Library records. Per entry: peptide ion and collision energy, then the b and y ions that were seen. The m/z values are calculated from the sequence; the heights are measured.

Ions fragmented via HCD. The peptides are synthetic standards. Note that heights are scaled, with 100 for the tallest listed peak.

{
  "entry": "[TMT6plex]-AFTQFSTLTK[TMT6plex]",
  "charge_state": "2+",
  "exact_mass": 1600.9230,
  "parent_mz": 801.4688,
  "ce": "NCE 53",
  "mz_array": [301.207,376.276,448.276,477.323,549.323,590.407,677.382,824.450],
  "intensity_array": [100,15,31,7,13,2,8,1],
  "assignment": ["b1","y1","b2","y2","b3","y3","b4","b5"]
}

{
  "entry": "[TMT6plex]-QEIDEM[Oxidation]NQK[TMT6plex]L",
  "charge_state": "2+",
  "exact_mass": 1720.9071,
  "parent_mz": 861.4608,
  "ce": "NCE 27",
  "mz_array": [358.229,487.271,489.360,600.355,617.418,715.382,731.461,795.914,844.425,878.497,991.460,1007.539,1105.503,1122.566,1233.562,1235.650,1364.693],
  "intensity_array": [44,56,23,41,10,100,13,96,34,16,6,58,7,23,9,13,13],
  "assignment": ["b1","b2","y2","b3","y3","b4","y4","b9 2+","b5","y5","b6","y6","b7","y7","b8","y8","y9"]
}

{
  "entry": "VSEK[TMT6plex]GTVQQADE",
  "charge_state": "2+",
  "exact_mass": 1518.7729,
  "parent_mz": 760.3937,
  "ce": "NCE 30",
  "mz_array": [148.060,263.087,334.124,462.183,529.806,590.242,593.835,629.354,673.408,686.867,730.430,831.477,930.546,1058.604,1186.663],
  "intensity_array": [14,37,15,27,27,31,68,43,44,33,10,59,100,84,8],
  "assignment": ["y1","y2","y3","y4","b8 2+","y5","b9 2+","b10 2+","b4","b11 2+","b5","b6","b7","b8","b9"]
}

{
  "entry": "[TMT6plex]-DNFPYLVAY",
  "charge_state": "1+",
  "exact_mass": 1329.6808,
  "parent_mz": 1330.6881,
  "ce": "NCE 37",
  "mz_array": [253.118,345.197,459.240,606.308,703.361,866.425,979.509,1078.577,1149.614],
  "intensity_array": [1,45,100,95,40,72,30,7,1],
  "assignment": ["y2","b1","b2","b3","b4","b5","b6","b7","b8"]
}

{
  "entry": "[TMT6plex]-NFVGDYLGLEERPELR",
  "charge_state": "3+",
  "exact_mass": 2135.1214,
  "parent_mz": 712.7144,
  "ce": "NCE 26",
  "mz_array": [175.119,288.203,335.703,344.213,400.225,491.282,514.298,549.799,590.350,647.371,687.872,762.398,773.897,811.922,823.431,860.449,896.965,924.970,925.462,981.512,1038.546,1095.567,1337.694,1466.736],
  "intensity_array": [13,70,17,3,22,4,8,2,5,4,54,34,6,10,5,3,6,98,100,16,4,5,7,4],
  "assignment": ["y1","y2","y5 2+","b1","y6 2+","b2","y4","y9 2+","b3","b4","y11 2+","b5","y13 2+","b12 2+","y14 2+","b13 2+","y15 2+","b14 2+","b6","b15 2+","b7","b8","b10","b11"]
}

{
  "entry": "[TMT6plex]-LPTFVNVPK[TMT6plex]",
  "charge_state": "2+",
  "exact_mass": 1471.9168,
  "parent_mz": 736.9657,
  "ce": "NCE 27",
  "mz_array": [343.254,376.276,473.328,541.355,565.842,572.397,686.440,688.423,785.508,787.492,901.534,932.577,1000.603,1033.624,1130.677],
  "intensity_array": [100,2,55,3,24,5,13,6,5,8,5,2,14,1,39],
  "assignment": ["b1","y1","y2","b3","y8 2+","y3","y4","b4","y5","b5","b6","y6","b7","y7","y8"]
}

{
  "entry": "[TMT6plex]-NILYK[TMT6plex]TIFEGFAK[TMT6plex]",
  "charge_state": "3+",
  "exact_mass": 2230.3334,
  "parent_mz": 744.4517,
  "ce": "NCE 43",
  "mz_array": [344.213,376.276,447.313,457.297,545.855,570.381,594.381,596.379,651.403,652.921,726.455,733.445,749.955,780.445,790.976,819.487,831.487,888.029,893.021,927.514,928.540,944.571,1040.598,1090.703,1141.646,1191.750,1304.834],
  "intensity_array": [100,54,35,67,32,53,15,44,44,20,10,20,4,19,8,11,5,6,4,26,12,4,8,3,10,2,1],
  "assignment": ["b1","y1","y2","b2","b5 2+","b3","y3","b6 2+","y4","b7 2+","b8 2+","b4","y9 2+","y5","b9 2+","b10 2+","y10 2+","y11 2+","b11 2+","y6","b12 2+","y12 2+","y7","b5","y8","b6","b7"]
}

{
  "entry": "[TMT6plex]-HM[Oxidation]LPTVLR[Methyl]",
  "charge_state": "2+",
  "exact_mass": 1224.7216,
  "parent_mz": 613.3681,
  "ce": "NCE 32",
  "mz_array": [189.135,302.219,367.229,401.287,413.228,462.762,514.265,599.388,627.349,712.472,825.449,859.507,924.517,1037.602],
  "intensity_array": [100,7,65,5,16,14,18,49,25,33,6,23,20,28],
  "assignment": ["y1","y2","b1","y3","b5 2+","b6 2+","b2","y5","b3","y6","b5","y7","b6","b7"]
}

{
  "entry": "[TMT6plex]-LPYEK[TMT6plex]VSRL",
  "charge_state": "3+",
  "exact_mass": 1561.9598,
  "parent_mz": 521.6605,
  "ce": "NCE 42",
  "mz_array": [132.102,288.203,343.254,375.235,416.284,440.307,474.303,480.806,545.339,562.337,594.873,603.370,610.864,638.389,732.413,831.561,960.604,1123.667,1220.720],
  "intensity_array": [5,4,99,5,11,5,7,4,49,5,13,13,100,16,8,1,2,3,6],
  "assignment": ["y1","y2","b1","y3","y5 2+","b2","y4","y6 2+","b5 2+","y7 2+","b6 2+","b3","y8 2+","b7 2+","b4","y5","y6","y7","y8"]
}

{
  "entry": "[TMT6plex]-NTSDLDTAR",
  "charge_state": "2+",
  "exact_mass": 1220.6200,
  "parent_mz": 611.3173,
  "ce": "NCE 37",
  "mz_array": [175.119,246.156,344.213,347.204,445.261,462.231,532.293,575.315,647.320,690.342,760.404,777.374,875.431,878.421,976.478,1047.516],
  "intensity_array": [55,5,17,90,6,5,7,62,90,4,21,11,100,18,19,20],
  "assignment": ["y1","y2","b1","y3","b2","y4","b3","y5","b4","y6","b5","y7","b6","y8","b7","b8"]
}

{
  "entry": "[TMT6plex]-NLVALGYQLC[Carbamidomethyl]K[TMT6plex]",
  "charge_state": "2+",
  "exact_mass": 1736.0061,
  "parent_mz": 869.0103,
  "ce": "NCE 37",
  "mz_array": [344.213,376.276,457.297,536.306,556.366,627.403,649.390,740.487,777.449,797.508,940.512,960.572,997.534,1088.630,1110.618,1181.655,1201.714,1280.723,1393.807],
  "intensity_array": [99,38,100,42,77,61,23,21,13,17,8,7,27,8,14,20,2,7,3],
  "assignment": ["b1","y1","b2","y2","b3","b4","y3","b5","y4","b6","y5","b7","y6","b8","y7","y8","b9","y9","y10"]
}

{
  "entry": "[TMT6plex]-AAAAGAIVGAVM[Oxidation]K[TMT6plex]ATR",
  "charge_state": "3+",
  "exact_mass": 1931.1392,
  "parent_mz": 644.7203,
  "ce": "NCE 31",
  "mz_array": [175.119,301.207,571.340,642.377,755.461,816.477,879.521],
  "intensity_array": [40,40,40,100,40,20,20],
  "assignment": ["y1","b1","b5","b6","b7","y15 2+","b15 2+"]
}

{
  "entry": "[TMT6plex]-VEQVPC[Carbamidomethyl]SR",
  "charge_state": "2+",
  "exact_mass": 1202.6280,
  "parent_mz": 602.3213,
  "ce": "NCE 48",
  "mz_array": [175.119,262.151,329.239,422.182,458.281,519.234,586.340,618.303,685.408,746.361,875.404],
  "intensity_array": [46,17,35,3,75,43,100,9,23,10,9],
  "assignment": ["y1","y2","b1","y3","b2","y4","b3","y5","b4","y6","y7"]
}

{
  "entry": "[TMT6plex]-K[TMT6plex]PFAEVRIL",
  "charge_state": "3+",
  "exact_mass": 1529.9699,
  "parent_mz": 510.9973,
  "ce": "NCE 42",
  "mz_array": [132.102,245.186,294.218,342.744,401.287,416.278,424.255,451.797,500.355,516.318,565.852,587.428,629.398,847.504,944.556,1031.629,1130.697],
  "intensity_array": [9,10,60,6,12,30,1,45,74,100,27,21,9,14,55,2,2],
  "assignment": ["y1","y2","b1 2+","b2 2+","y3","b3 2+","y7 2+","b4 2+","y4","b5 2+","b6 2+","b1","y5","y7","y8","b5","b6"]
}